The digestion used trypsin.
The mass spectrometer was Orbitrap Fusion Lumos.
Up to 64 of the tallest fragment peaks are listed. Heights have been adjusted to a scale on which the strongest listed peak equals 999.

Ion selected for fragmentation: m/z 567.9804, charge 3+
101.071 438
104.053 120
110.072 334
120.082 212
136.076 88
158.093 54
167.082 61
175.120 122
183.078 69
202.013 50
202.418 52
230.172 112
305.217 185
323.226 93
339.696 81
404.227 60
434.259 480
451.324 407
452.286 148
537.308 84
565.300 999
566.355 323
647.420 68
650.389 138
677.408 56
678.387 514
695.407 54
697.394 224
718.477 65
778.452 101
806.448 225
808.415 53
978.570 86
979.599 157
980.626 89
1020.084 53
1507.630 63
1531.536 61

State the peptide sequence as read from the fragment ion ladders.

The neutral mass calculated from the precursor m/z 567.9804 and charge 3+ is 1700.919 Da.

y ladder, read from the C-terminal end, beginning with water plus a proton (19.018):
y1 451.324: +432.306 = K(+304.21)
y2 566.355: +115.031 = D
y3 697.394: +131.039 = M
From the last y ion to the whole peptide (MH+): 1004.53 = an unassigned stretch

Stepping through the b ions from the N-terminus, beginning from a proton (1.007):
b1 434.259: +433.252 = E with the terminal +304.21
b2 565.300: +131.041 = M
b3 678.387: +113.087 = L/I
b4 806.448: +128.061 = Q

Across the two ladders, b 806.448 to the complement of y 697.394: 199.09 = a gap that may be A + Q (this step gives no order)

Result: [+304.2071]-EMLQ[199.09]MDK[+304.2071], incomplete where a mass is shown. L = Leu or Ile.

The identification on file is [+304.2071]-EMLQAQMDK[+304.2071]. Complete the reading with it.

199.09 Da is AQ, whose residues add up to 199.096.
Calculated mass 1700.909 Da; observed 1700.919 Da.

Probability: 0.99
Fragment assignments: 451.324 [y1]; 566.355 [y2]; 697.394 [y3]; 434.259 [b1]; 565.300 [b2]; 678.387 [b3]; 806.448 [b4]; 404.227 [y4-H2O 2+]; 537.308 [a2]; 650.389 [a3]; 778.452 [a4]; 101.071 [imm Q]; 104.053 [imm M]; 305.217 [tag ion]